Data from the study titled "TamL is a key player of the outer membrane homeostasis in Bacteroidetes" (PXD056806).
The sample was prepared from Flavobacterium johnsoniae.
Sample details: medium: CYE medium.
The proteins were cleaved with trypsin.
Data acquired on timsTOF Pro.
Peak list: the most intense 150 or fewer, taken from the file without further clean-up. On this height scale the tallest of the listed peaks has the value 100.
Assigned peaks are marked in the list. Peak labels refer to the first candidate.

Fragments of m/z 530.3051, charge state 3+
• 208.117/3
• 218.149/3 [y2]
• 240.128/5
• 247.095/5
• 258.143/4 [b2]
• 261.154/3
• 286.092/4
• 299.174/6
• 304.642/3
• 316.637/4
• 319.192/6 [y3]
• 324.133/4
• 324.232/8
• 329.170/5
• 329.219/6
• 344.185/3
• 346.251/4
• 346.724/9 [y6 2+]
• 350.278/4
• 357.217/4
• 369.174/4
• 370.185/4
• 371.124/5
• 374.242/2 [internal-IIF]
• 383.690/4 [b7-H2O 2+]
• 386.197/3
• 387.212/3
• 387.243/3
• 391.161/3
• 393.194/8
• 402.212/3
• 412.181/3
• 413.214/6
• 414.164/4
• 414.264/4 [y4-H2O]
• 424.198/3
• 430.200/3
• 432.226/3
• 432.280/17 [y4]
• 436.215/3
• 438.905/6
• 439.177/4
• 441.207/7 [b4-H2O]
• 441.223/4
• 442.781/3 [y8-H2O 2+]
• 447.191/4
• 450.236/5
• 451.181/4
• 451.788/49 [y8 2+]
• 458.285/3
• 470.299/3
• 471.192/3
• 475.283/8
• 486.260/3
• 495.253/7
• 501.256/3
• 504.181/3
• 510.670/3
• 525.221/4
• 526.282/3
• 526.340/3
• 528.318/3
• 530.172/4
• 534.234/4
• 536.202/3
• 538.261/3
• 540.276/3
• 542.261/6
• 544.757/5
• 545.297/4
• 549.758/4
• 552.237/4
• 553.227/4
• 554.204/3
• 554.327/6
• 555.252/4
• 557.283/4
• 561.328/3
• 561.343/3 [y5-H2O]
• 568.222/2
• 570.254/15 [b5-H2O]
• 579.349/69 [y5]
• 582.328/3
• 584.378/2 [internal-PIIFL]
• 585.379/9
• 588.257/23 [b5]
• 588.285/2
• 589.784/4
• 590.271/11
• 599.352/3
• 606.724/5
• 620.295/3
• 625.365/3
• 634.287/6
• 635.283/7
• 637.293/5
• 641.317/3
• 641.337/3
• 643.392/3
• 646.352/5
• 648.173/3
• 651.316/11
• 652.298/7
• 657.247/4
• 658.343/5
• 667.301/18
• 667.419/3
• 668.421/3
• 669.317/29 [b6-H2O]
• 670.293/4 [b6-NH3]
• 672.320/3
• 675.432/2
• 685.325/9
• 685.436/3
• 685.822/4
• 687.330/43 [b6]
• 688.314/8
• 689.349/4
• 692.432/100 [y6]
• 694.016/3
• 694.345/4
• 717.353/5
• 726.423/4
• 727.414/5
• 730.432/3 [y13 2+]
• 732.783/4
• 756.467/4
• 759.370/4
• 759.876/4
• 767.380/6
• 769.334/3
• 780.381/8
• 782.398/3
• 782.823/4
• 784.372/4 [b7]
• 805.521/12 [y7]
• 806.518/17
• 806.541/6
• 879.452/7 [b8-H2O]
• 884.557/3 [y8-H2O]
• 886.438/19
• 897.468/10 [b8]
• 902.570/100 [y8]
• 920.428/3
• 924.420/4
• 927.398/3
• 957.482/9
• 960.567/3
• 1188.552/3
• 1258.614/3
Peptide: EKNSEVPIIFLTAK
Est. probability: 99%
Other contenders: n/a
Modified residues: none | Chemical formula: C73H121N17O22 | Calculated mass: 1587.8872 Da | Mass error: +3.9 ppm | Intensity explained: 49% | Bond coverage: 10 of 13 | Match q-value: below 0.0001 | Residues whose order the peaks leave open: N3-E5, A13-K14